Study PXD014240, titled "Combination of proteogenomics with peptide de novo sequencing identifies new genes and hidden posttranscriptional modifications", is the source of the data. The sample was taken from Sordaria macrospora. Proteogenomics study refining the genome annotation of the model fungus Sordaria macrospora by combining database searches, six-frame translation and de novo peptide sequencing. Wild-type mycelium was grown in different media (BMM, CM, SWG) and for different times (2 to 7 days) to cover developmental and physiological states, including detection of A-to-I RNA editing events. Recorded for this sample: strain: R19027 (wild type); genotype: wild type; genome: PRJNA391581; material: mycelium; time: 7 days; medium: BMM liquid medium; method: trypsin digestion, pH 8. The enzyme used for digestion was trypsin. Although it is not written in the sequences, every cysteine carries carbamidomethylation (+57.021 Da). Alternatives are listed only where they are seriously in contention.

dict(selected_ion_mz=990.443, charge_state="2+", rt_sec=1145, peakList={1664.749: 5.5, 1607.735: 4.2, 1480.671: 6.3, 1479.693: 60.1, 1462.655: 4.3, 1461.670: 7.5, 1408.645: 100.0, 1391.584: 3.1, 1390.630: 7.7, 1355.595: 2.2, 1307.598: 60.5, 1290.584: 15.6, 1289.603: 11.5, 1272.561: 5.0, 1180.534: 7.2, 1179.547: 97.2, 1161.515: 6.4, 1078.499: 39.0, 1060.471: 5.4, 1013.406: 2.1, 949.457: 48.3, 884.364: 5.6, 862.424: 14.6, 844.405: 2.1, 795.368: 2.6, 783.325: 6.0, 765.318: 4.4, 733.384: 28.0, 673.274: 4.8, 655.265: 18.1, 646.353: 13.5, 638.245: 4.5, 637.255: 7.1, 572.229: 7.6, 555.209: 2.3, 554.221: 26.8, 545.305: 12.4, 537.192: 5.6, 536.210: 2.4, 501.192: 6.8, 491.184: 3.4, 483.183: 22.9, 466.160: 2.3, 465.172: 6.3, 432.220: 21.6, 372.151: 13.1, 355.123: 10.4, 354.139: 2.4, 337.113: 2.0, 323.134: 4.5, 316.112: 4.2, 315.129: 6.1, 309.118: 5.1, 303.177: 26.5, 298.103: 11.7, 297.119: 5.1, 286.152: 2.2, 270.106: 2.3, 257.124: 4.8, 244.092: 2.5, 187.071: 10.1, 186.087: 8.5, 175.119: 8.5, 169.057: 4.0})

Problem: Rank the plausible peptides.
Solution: {"EGEGQATQTESESTLEQR": "99%"}

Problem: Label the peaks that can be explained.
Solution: 1408.65 y12, 1179.55 y10, 1307.60 y11, 1479.69 y13, 949.46 y8, 1078.50 y9, 733.38 y6, 554.22 b6-H2O, 303.18 y2, 483.18 b5-H2O, 432.22 y3, 655.27 b7-H2O, 1290.58 y11-NH3, 862.42 y7, 646.35 y5, 372.15 int GEGQ, 545.31 y4, 298.10 b3-H2O, 1289.60 y11-H2O, 355.12 b4-H2O, 187.07 b2, 175.12 y1, 186.09 int GQ, 1390.63 y12-H2O, 572.23 b6, 1461.67 y13-H2O, 501.19 b5, 315.13 int EGQ, 783.33 b8-H2O, 884.36 b9-H2O, 1664.75 y15, 1060.47 y9-H2O, 297.12 int EGQ-H2O, 673.27 b7, 257.12 int GQA, 1462.66 y13-NH3, 316.11 b3, 1607.74 y14, 169.06 b2-H2O, 795.37 y14-H2O++, 244.09 int GEG, 555.21 b6-NH3, 286.15 y2-NH3, 1013.41 b10-H2O, 844.41 y7-H2O

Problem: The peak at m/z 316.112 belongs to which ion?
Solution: Identity of m/z 316.112: b3 - the first 3 residues (EGE), charge 1+.

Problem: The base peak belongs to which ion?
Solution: mz=1408.645; ion=y12; description=the last 12 residues (TQTESESTLEQR), charge 1+

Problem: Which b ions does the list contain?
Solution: b2, b3, b5, b6 and b7.